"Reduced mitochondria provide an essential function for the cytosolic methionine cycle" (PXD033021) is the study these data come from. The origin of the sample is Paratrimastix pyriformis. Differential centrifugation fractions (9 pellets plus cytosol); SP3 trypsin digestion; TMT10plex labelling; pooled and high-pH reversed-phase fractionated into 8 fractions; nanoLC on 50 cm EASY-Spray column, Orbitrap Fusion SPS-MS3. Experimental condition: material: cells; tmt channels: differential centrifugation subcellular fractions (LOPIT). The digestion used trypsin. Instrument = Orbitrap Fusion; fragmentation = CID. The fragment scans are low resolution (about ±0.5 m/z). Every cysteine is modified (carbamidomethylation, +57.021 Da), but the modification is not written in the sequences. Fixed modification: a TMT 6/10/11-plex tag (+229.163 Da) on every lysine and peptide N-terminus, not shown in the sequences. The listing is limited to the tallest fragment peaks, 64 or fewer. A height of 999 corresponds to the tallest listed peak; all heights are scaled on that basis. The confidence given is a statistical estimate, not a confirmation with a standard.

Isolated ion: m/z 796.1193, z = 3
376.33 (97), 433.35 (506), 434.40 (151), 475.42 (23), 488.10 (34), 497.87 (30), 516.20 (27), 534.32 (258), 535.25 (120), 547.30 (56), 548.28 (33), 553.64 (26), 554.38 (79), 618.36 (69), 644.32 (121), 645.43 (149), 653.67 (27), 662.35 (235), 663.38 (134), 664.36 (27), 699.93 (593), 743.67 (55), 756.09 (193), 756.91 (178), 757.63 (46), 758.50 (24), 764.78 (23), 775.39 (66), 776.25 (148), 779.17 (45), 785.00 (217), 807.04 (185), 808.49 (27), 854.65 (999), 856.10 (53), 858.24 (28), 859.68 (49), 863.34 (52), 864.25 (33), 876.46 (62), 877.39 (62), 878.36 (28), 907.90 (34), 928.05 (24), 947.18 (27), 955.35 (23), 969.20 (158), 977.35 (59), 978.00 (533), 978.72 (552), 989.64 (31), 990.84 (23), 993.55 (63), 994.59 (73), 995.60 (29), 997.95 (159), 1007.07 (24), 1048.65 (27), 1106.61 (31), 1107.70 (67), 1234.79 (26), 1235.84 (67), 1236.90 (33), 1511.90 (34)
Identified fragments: 376.33 [y1 +K], 433.35 [y2 +G], 534.32 [y3 +T], 662.35 [y4 +Q], 775.39 [y5 +L], 876.46 [y6 +T], 989.64 [y7 +I], 547.30 [b3 +VFA], 644.32 [b4 +P], 993.55 [b7 +YGE], 1106.61 [b8 +I], 1234.79 [b9 +Q], 756.09 [b11(2+) +YI], 978.00 [b15(2+)], 516.20 [y3-H2O], 645.43 [y4-NH3], 434.40 [y2 iso1], 535.25 [y3 iso1], 663.38 [y4 iso1], 990.84 [y7 iso1]
Candidate sequences: {"VFAPYGEIQYITLQTGK": 0.99}
Elemental formula: C107[13C]8H178N22[15N]2O30
Calculated monoisotopic mass: 2385.3350 Da
Precursor error: +0.5 ppm
Share of listed intensity explained: 39%
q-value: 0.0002
Organism: Paratrimastix pyriformis
Precursor neutral mass: 2385.336 Da
Order taken from the database: V1-A3, Y5-E7